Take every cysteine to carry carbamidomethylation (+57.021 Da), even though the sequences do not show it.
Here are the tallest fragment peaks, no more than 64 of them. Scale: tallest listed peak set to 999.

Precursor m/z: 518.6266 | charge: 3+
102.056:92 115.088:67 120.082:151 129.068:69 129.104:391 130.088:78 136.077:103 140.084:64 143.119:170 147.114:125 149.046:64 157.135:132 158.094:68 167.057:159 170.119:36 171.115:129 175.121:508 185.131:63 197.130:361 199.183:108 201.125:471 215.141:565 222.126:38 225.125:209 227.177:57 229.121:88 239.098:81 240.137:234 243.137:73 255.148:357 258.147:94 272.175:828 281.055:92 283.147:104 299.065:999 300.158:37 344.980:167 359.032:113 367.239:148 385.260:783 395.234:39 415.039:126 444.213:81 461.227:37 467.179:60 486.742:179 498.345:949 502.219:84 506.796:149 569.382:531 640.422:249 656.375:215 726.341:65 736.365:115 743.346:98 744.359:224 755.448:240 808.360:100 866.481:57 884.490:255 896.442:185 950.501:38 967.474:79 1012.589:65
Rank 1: ELGLEKEDAALLPR
Conf.: almost certain, 99%
Calculated mass: 1552.8461 Da | Bonds covered: 11 of 13 | From protein: Killer cell lectin-like receptor subfamily G member 2 (KLRG2, A4D1S0) | Location: 223-236 | Observed mass: 1552.858 Da
Ion assignments:
102.056 92 a1
115.088 67 unassigned
120.082 151 unassigned
129.068 69 unassigned
129.104 391 unassigned
130.088 78 unassigned
136.077 103 unassigned
140.084 64 unassigned
143.119 170 internal LG-CO
147.114 125 unassigned
149.046 64 unassigned
157.135 132 internal AL-CO
158.094 68 y1-NH3
167.057 159 unassigned
170.119 36 unassigned
171.115 129 internal LG
175.121 508 y1
185.131 63 internal AL
197.130 361 unassigned
199.183 108 internal LL-CO
201.125 471 unassigned
215.141 565 a2
222.126 38 unassigned
225.125 209 b2-H2O
227.177 57 internal LL
229.121 88 unassigned
239.098 81 unassigned
240.137 234 internal EK-H2O
243.137 73 b2
255.148 357 y2-NH3
258.147 94 internal EK
272.175 828 y2
281.055 92 unassigned
283.147 104 unassigned
299.065 999 unassigned
300.158 37 b3
344.980 167 unassigned
359.032 113 unassigned
367.239 148 unassigned
385.260 783 y3
395.234 39 b4-H2O
415.039 126 unassigned
444.213 81 internal KEDA
461.227 37 unassigned
467.179 60 unassigned
486.742 179 unassigned
498.345 949 y4
502.219 84 internal EKED
506.796 149 y9²⁺
569.382 531 y5
640.422 249 y6
656.375 215 y12²⁺
726.341 65 unassigned
736.365 115 unassigned
743.346 98 unassigned
744.359 224 unassigned
755.448 240 y7
808.360 100 unassigned
866.481 57 y8-H2O
884.490 255 y8
896.442 185 b8-H2O
950.501 38 unassigned
967.474 79 b9-H2O
1012.589 65 y9

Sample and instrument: Sample organism: Homo sapiens. Experimental condition: material: cell line. The digesting enzyme was trypsin. MS2 fragmentation method: HCD.